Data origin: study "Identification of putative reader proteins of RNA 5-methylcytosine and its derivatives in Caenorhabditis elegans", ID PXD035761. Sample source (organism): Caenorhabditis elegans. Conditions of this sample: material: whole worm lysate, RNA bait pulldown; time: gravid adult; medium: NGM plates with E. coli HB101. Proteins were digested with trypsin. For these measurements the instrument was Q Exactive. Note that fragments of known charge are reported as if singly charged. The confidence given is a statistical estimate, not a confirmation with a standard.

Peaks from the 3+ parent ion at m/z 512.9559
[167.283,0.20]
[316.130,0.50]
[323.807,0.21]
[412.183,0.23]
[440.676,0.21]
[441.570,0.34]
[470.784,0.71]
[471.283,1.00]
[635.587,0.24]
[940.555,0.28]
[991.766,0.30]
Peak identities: 940.555 -> y8 | 470.784 -> y8^2+ | 316.130 -> b2
Hits: {"WEIPAPALDQIRK": "about even, 60%"}